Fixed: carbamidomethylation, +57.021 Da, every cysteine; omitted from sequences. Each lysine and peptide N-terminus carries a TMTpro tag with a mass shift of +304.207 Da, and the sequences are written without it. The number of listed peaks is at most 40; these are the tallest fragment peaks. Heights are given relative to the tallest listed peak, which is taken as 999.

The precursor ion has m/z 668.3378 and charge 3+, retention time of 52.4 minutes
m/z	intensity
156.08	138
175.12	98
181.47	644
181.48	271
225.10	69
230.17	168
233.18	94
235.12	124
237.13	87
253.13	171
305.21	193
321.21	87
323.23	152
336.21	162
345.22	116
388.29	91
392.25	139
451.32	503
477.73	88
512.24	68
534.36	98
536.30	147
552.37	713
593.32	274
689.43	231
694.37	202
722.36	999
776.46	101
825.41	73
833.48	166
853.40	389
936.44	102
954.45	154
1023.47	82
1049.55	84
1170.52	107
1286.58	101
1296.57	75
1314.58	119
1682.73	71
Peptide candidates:
1. SGSGEMTSEGSHTK	0.99
Mods: only the fixed ones | Chemical formula: C69[13C]14H137N19[15N]4O31S | Theoretical neutral mass: 2001.9923 Da | From protein: Bridge-like lipid transfer protein family member 3B (Bltp3b, A2RSJ4) | Order not shown by the fragments: G2-S3, S8-E9
Ion assignments: 225.10 [int(SH)] | 305.21 [cleaved tag] | 336.21 [y3-H2O++] | 345.22 [y3++] | 392.25 [b1] | 451.32 [y1] | 534.36 [y2-H2O] | 536.30 [b3] | 552.37 [y2] | 593.32 [b4] | 689.43 [y3] | 694.37 [a5] | 722.36 [b5] | 776.46 [y4] | 825.41 [a6] | 833.48 [y5] | 853.40 [b6] | 936.44 [b7-H2O] | 954.45 [b7] | 1023.47 [b8-H2O] | 1049.55 [y7] | 1170.52 [b9] | 1286.58 [a11] | 1296.57 [b11-H2O] | 1314.58 [b11]

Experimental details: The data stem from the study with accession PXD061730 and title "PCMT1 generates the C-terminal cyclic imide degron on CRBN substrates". Species in the dataset: Homo sapiens and Mus musculus. Urea lysis, reduction and alkylation, methanol-chloroform precipitation, Lys-C/trypsin digestion, TMTpro 16-plex labelling, high-pH reverse-phase fractionation into 20 pooled fractions, LC-MS/MS on an Orbitrap Eclipse. Sample details: run type: fraction series; material: hippocampus; tmt channels: wild type and Crbn knockout mice (4 each); fraction: 14. The peptides result from digestion with trypsin. The instrument in this experiment was Orbitrap Eclipse; ions were fragmented by HCD.